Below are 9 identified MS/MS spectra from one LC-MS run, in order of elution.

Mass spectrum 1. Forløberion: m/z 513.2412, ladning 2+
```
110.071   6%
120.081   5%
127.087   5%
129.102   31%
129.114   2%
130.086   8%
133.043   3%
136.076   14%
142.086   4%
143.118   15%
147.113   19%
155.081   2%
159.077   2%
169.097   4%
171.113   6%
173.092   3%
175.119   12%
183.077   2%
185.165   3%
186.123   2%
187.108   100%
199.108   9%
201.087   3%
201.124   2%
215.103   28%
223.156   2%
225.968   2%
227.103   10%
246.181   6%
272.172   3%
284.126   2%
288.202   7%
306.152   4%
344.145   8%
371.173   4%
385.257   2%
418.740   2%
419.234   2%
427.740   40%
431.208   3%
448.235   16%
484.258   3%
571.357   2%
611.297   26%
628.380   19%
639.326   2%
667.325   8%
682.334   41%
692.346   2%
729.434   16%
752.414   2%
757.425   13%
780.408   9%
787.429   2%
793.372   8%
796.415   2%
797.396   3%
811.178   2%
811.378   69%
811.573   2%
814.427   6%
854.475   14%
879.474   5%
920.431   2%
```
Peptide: DVEAYC[Carbamidomethyl]LR
Posterior probability: 99%
Other contenders: nothing close
Error: +3.0 ppm
Cleavages seen: 6 of 7
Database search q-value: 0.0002
Residues the ladder does not order: D1-V2
Ion assignments:
ion	m/z
imm R	129.114
imm C(cam)	133.043
imm Y	136.076
internal EA-CO	173.092
y1	175.119
internal EA-H2O	183.077
a2	187.108
internal EA	201.087
b2	215.103
y2	288.202
y4^2+	306.152
b3	344.145
y3-NH3	431.208
y3	448.235
y4	611.297
y5	682.334
y6-H2O	793.372
y6	811.378

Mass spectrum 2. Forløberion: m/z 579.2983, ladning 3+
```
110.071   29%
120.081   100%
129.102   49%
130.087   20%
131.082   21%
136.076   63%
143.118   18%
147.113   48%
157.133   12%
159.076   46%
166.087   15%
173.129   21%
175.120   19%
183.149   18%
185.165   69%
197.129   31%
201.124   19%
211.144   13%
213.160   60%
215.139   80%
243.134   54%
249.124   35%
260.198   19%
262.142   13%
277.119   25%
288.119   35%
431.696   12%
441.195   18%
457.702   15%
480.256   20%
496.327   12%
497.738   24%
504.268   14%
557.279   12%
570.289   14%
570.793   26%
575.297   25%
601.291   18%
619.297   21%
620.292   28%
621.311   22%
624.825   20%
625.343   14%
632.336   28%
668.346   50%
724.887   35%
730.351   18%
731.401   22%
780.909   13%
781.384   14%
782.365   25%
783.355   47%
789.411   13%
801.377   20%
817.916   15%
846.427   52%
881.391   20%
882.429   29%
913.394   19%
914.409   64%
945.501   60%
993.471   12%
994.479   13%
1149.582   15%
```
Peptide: TGELSVNEC[Carbamidomethyl]LHHVLK
Posterior probability: 99%
Other contenders: nothing close
Error: +0.4 ppm
Cleavages seen: 9 of 14
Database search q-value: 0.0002
Residues the ladder does not order: N7-H11, H12-V13
Ion assignments:
ion	m/z
imm H	110.071
y1-H2O	129.102
y1-NH3	130.087
a2	131.082
y1	147.113
b2	159.076
y2	260.198
b3	288.119
y4	496.327
y9^2+	575.297
y10^2+	624.825
y11^2+	668.346
y12^2+	724.887
y13-NH3^2+	780.909
y13^2+	789.411
y14^2+	817.916
y9	1149.582

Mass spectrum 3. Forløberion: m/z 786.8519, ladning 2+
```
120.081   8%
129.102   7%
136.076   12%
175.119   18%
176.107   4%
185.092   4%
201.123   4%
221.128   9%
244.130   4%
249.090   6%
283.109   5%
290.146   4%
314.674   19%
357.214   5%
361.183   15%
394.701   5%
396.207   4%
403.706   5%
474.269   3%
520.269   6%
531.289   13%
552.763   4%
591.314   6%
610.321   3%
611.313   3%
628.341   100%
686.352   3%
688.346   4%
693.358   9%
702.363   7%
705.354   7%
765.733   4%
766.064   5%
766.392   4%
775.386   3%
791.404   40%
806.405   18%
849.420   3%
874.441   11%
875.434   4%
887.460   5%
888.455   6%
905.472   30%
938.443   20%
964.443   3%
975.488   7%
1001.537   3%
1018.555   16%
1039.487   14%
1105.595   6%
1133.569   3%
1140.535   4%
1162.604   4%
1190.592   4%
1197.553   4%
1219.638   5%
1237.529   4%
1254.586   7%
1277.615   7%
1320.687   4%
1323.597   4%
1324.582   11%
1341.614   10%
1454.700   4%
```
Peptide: FTSGSEDYSFFGTK
Posterior probability: 90%
Other contenders: nothing close
Error: +7.1 ppm
Cleavages seen: 5 of 13
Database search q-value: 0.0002
Residues the ladder does not order: F1-T2, G4-E6, S9-K14
Ion assignments:
ion	m/z
imm F	120.081
y1-H2O	129.102
imm Y	136.076
a2	221.128
y6	686.352
y7	849.420
y8	964.443
y11	1237.529
y12	1324.582

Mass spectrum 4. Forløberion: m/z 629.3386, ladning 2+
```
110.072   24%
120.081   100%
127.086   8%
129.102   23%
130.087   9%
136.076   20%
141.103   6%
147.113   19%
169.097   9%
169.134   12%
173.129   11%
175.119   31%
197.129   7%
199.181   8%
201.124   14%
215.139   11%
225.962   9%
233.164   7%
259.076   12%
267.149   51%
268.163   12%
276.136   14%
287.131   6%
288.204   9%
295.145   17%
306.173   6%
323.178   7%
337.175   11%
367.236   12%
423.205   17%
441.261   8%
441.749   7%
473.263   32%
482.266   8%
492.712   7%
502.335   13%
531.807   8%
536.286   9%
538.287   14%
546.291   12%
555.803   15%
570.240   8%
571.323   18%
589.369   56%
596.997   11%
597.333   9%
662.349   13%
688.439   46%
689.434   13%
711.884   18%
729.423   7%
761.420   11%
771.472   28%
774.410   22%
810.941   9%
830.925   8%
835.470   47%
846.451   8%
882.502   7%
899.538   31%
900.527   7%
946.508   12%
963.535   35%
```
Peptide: FFQM[Oxidation]VSTIIR
Posterior probability: 99%
Other contenders: nothing close
Error: +3.1 ppm
Cleavages seen: 8 of 9
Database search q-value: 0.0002
Residues the ladder does not order: T7-I8
Ion assignments:
ion	m/z
imm F	120.081
y1	175.119
internal TI-H2O	197.129
internal TI	215.139
a2	267.149
internal FQ	276.136
y2	288.204
b2	295.145
b3	423.205
y8-H2O^2+	473.263
y8^2+	482.266
y4	502.335
y9^2+	555.803
b4	570.240
y5	589.369
y6	688.439
y7-CH4SO	771.472
y7	835.470
y8-CH4SO	899.538
y8-NH3	946.508
y8	963.535

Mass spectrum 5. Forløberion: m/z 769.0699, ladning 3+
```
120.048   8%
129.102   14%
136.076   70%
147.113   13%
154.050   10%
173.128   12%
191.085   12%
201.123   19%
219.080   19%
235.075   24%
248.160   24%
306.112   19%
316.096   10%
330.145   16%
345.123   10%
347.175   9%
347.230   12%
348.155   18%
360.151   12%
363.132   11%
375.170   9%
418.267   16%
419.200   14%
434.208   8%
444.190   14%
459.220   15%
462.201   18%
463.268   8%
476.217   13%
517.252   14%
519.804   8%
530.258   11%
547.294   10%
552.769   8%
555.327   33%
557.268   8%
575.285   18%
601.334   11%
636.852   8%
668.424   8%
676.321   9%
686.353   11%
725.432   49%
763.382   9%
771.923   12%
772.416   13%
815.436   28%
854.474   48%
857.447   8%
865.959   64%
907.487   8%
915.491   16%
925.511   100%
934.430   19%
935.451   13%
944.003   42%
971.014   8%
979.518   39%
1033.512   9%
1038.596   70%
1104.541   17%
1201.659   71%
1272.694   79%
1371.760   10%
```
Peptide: ISM[Oxidation]AGVTSGNVAYLAEGIHAVTK
Posterior probability: 99%
Other contenders: nothing close
Error: +4.1 ppm
Cleavages seen: 19 of 22
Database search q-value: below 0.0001
Residues the ladder does not order: I1-S2, G9-N10, G17-I18
Ion assignments:
ion	m/z
y1-H2O	129.102
imm Y	136.076
y1	147.113
a2	173.128
internal M[Oxidation]A-CO	191.085
b2	201.123
internal M[Oxidation]A	219.080
internal SM[Oxidation]	235.075
y2	248.160
internal SM[Oxidation]A	306.112
b3-H2O	330.145
y3	347.230
b3	348.155
internal TSGN	360.151
internal SM[Oxidation]AG	363.132
internal M[Oxidation]AGV	375.170
y4	418.267
b4	419.200
b5	476.217
y10^2+	519.804
a6	547.294
y5	555.327
b6	575.285
y11^2+	601.334
y12^2+	636.852
y7	725.432
y15^2+	771.923
y16^2+	815.436
y8	854.474
y17-NH3^2+	857.447
y17^2+	865.959
y18^2+	915.491
y9	925.511
b10	934.430
y19^2+	944.003
y20-NH3^2+	971.014
y20^2+	979.518
y10	1038.596
b12	1104.541
y11	1201.659
y12	1272.694
y13	1371.760

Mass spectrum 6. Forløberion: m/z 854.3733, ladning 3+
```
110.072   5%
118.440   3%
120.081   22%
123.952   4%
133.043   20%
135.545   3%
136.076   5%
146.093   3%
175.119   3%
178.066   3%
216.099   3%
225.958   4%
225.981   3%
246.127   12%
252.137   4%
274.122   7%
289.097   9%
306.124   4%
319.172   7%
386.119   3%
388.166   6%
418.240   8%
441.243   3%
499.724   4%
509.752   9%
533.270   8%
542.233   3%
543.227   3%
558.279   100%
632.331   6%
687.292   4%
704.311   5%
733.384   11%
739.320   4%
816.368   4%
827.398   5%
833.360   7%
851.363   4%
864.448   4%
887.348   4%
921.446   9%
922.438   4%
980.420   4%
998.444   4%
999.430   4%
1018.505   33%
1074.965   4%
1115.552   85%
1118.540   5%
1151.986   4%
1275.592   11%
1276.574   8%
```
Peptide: C[Carbamidomethyl]INTAGSFFC[Carbamidomethyl]QC[Carbamidomethyl]PPGMTVDVSGR
Posterior probability: 99%
Other contenders: nothing close
Error: +0.5 ppm
Cleavages seen: 15 of 22
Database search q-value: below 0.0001
Residues the ladder does not order: C1-I2, T4-S7, C10-Q11, G15-M16, S21-G22
Ion assignments:
ion	m/z
imm F	120.081
a1	133.043
y1	175.119
internal NT	216.099
a2	246.127
b2	274.122
internal C[Carbamidomethyl]Q	289.097
y3	319.172
b3	388.166
y4	418.240
y10^2+	509.752
y5	533.270
b5-H2O	542.233
b5-NH3	543.227
y11^2+	558.279
y6	632.331
b7	704.311
y7	733.384
b8-H2O	833.360
b8	851.363
y9	921.446
b9-H2O	980.420
b9	998.444
y10	1018.505
y11	1115.552
y12	1275.592

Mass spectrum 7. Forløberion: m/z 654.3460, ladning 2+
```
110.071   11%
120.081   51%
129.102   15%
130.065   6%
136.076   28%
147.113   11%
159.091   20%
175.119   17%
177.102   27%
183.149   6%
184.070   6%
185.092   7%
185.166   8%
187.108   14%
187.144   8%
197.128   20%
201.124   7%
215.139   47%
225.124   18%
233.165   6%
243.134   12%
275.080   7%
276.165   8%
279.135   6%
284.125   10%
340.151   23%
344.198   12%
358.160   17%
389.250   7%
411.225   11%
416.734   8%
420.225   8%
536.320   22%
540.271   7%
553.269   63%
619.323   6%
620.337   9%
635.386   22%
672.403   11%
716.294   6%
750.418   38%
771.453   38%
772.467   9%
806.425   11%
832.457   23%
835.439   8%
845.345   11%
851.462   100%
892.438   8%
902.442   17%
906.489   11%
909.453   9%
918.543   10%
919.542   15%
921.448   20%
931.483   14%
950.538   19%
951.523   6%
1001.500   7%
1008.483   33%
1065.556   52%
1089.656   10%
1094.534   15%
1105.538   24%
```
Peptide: ELDVTDVFLTR
Posterior probability: 99%
Other contenders: nothing close
Error: +0.4 ppm
Cleavages seen: 9 of 10
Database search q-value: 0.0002
Residues the ladder does not order: E1-L2
Ion assignments:
ion	m/z
imm F	120.081
y1	175.119
internal VT	201.124
a2	215.139
b2-H2O	225.124
b2	243.134
y2	276.165
b3-H2O	340.151
b3	358.160
y3	389.250
y4	536.320
b5-H2O	540.271
y5	635.386
y6	750.418
y7	851.462
y8	950.538
y9	1065.556
Probable second peptide in the scan: GFPSDWSLSWK [z=2] - y1 147.113, y3 420.225, y5 620.337, y7 921.448, y8 1008.483, y9 1105.538

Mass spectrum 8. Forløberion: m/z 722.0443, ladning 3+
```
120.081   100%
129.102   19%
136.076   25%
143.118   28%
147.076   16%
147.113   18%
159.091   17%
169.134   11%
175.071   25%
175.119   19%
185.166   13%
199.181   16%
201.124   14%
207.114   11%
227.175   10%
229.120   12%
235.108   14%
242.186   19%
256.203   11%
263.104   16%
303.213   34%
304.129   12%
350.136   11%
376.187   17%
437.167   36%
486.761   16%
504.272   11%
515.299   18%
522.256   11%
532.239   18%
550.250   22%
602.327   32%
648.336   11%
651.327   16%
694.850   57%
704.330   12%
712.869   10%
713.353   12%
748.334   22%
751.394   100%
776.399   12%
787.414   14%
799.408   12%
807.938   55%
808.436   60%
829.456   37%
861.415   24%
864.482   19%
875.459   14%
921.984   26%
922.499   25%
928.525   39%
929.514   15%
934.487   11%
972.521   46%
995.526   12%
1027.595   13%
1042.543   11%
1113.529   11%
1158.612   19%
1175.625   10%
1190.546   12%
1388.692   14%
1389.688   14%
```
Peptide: SSFDLIISNC[Carbamidomethyl]VVNLSPDKR
Posterior probability: 99%
Other contenders: nothing close
Error: +5.4 ppm
Cleavages seen: 14 of 18
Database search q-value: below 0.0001
Residues the ladder does not order: N9-C10, N13-L14, P16-D17
Ion assignments:
ion	m/z
imm F	120.081
a2	147.076
b2	175.071
y1	175.119
internal LI-CO	199.181
internal IS	201.124
internal SF-CO	207.114
internal LI	227.175
internal DL	229.120
internal SF	235.108
internal FD	263.104
y2	303.213
b3-H2O	304.129
internal SFD	350.136
internal FDL	376.187
b4	437.167
y4	515.299
a5	522.256
b5-H2O	532.239
b5	550.250
y5	602.327
y11^2+	651.327
y12^2+	694.850
y13^2+	751.394
y14-NH3^2+	799.408
y14^2+	807.938
y14^2+ isotope	808.436
y7	829.456
y15^2+	864.482
y16^2+	921.984
y8	928.525
y17^2+	995.526
y9	1027.595
y12	1388.692
y12 isotope	1389.688

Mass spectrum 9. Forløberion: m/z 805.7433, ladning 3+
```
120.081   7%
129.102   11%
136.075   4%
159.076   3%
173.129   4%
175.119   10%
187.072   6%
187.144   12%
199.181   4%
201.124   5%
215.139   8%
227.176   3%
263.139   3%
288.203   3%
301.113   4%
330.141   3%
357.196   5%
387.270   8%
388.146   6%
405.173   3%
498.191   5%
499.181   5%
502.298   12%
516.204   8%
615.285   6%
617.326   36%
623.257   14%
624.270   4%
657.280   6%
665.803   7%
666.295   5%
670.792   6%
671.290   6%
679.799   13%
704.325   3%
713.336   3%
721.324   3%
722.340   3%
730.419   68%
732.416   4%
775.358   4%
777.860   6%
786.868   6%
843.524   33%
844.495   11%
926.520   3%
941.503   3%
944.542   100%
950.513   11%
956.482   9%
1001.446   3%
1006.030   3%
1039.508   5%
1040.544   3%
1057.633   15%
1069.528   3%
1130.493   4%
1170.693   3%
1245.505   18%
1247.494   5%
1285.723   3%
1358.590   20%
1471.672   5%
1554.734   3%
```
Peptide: GENSQPMKEEDLITLIDDVLR
Posterior probability: 99%
Other contenders: nothing close
Error: +3.4 ppm
Cleavages seen: 16 of 20
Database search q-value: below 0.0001
Residues the ladder does not order: G1-E2, P6-E9
Ion assignments:
ion	m/z
a2	159.076
y1	175.119
b2	187.072
internal IT-CO	187.144
internal LI-CO	199.181
internal IT	215.139
internal LI	227.176
y2	288.203
b3	301.113
internal NSQ	330.141
y6-NH3^2+	357.196
y3	387.270
b4	388.146
b5-H2O	498.191
b5-NH3	499.181
y4	502.298
b5	516.204
internal PMKEE	615.285
y5	617.326
b11^2+	623.257
b12-H2O^2+	670.792
b12-NH3^2+	671.290
b12^2+	679.799
y6	730.419
b14-H2O^2+	777.860
b14^2+	786.868
y8-H2O	926.520
y16-H2O^2+	941.503
y8	944.542
y16^2+	950.513
b9	1001.446
y17-NH3^2+	1006.030
y9	1057.633
b10	1130.493
y10	1170.693
b11	1245.505
y11	1285.723
b12	1358.590
b13	1471.672
b14-H2O	1554.734

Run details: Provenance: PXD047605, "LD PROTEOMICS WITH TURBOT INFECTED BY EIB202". The sample comes from Scophthalmus maximus. The sample: material: liver lipid droplets; time: 48 hours post-injection; treatment: PBS injection (control). Protein cleavage by trypsin. MS/MS on Q Exactive HF, fragmentation by HCD.